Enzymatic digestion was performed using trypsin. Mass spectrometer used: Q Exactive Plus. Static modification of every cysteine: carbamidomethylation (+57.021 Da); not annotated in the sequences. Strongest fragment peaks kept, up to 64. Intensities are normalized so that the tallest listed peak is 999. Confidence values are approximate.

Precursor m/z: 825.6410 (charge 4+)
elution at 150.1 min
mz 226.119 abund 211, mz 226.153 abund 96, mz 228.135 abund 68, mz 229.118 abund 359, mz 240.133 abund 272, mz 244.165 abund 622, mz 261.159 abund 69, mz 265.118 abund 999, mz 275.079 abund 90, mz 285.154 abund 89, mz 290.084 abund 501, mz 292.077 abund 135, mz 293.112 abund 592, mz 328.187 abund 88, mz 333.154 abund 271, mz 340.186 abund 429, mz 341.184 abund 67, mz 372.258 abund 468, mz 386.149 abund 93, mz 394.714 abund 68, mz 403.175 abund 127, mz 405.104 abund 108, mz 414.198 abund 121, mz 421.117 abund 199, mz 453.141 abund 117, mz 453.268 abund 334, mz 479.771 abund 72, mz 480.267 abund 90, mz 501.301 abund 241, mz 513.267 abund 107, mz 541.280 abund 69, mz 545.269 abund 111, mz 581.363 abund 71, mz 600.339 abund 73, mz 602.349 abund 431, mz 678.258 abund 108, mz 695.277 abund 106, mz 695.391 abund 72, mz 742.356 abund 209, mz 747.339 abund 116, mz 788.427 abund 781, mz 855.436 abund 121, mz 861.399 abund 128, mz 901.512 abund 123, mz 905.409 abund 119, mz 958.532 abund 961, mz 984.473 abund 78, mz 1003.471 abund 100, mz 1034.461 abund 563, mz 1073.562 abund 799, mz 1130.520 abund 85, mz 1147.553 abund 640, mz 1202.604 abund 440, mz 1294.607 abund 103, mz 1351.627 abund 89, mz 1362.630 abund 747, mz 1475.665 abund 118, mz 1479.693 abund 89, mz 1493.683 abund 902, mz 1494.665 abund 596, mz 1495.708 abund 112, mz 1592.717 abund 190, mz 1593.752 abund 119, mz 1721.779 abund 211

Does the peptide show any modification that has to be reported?
Yes, list deamidation on N19.

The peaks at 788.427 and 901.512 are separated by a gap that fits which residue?
The separation is 113.085, consistent with leucine or isoleucine (L/I) at residue mass 113.084.

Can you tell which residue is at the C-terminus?
K (lysine).

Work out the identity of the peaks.
265.118 is a2 | 958.532 is y8 | 1493.683 is y12 | 1073.562 is y9 | 788.427 is y6 | 1362.630 is y11 | 1147.553 is b9 | 244.165 is y2 | 293.112 is b2 | 1034.461 is b8 | 372.258 is y3 | 1202.604 is y10 | 602.349 is y5 | 340.186 is int(PLE) | 229.118 is int(VE) | 453.268 is int(PLEL) | 333.154 is int(FGQ) | 501.301 is y4 | 1721.779 is y14 | 421.117 is int(MCE) | 1592.717 is y13 | 292.077 is int(MC) | 861.399 is y14(2+) | 403.175 is int(CNK) | 901.512 is y7 | 414.198 is int(GQVE) | 905.409 is b7 | 1475.665 is y12-18 | 453.141 is b3 | 747.339 is y12(2+) | 1495.708 is y25-17(2+) | 545.269 is int(WTEK) | 405.104 is int(CEN(+0.98)) | 678.258 is b5-17 | 695.277 is b5 | 1294.607 is b10 | 1003.471 is y17(2+) | 226.153 is y2-18 | 275.079 is int(CN) | 1479.693 is b12 | 1351.627 is b11 | 285.154 is int(GQV) | 328.187 is int(VEV) | 1130.520 is b9-17 | 600.339 is int(PLELF) | 479.771 is y8(2+) | 261.159 is int(LF) | 394.714 is y6(2+) | 228.135 is int(QV)

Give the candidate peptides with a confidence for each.
YECNKPLELFGQVEVMCEN(+0.98)GIWTEKPK, probability 99%

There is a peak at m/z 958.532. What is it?
Ion y8 is the peak at m/z 958.532: the last 8 residues (GIWTEKPK), charge 1+.

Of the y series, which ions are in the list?
y2, y3, y4, y5, y6, y7, y8, y9, y10, y11, y12, y13, y14 and y17.

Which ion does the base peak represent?
Ion a2 is the peak at m/z 265.118: the first 2 residues (YE), charge 1+, minus CO.